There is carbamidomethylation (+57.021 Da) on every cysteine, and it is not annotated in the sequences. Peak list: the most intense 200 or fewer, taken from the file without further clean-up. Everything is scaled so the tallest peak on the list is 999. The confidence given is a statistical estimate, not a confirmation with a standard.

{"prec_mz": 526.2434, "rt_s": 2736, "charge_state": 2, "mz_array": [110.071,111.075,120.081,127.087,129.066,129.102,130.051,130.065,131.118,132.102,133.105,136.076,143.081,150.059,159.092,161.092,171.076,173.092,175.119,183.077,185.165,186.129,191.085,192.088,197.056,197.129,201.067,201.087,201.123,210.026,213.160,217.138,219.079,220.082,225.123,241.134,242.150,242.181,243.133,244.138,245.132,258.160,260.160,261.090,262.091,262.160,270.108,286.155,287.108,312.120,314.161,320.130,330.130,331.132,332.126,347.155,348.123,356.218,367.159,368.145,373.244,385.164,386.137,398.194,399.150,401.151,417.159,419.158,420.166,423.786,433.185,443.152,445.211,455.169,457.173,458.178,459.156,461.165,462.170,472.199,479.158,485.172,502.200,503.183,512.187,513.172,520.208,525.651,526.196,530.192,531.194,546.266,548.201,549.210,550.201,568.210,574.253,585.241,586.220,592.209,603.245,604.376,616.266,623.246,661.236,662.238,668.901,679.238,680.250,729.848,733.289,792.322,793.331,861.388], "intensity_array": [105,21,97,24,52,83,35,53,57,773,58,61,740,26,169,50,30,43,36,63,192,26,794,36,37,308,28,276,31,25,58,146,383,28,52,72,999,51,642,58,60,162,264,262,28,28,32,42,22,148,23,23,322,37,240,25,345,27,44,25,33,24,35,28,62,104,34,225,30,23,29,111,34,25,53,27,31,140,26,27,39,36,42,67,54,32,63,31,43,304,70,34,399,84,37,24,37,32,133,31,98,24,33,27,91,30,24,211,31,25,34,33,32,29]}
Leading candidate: SMEAEMIQL (prob. 0.99)
Modified residues: none
Molecular formula: C43H74N10O16S2
Error: -0.3 ppm
Bond coverage: 7 of 8
Protein match: Myosin-9 (MYH9, P35579)
Neutral mass: 1050.472 Da
Peptide ends: one end was not made by the enzyme
Peak annotations:
  242.150 y2-H2O
  191.085 a2
  132.102 y1
  243.133 y2-NH3
  548.201 b5
  219.079 b2
  348.123 b3
  330.130 int EAE
  530.192 b5-H2O
  260.160 y2
  332.126 int MEA
  419.158 b4
  679.238 b6
  312.120 int EAE-H2O
  401.151 b4-H2O
  661.236 b6-H2O
  531.194 b5-H2O isotope
  520.208 a5
  133.105 y1 isotope
  244.138 y2-NH3 isotope
  331.132 int EAE isotope
  192.088 a2 isotope
  445.211 int AEMI
  373.244 y3
  792.322 b7
  793.331 b7 isotope
  662.238 b6-H2O isotope
  201.067 b2-H2O
  220.082 b2 isotope
  356.218 y3-NH3
  320.130 a3

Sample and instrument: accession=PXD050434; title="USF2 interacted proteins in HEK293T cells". The sample material stems from Homo sapiens. Enzymatic digestion was performed using trypsin. Which instrument and fragmentation? Orbitrap Exploris 240 and HCD.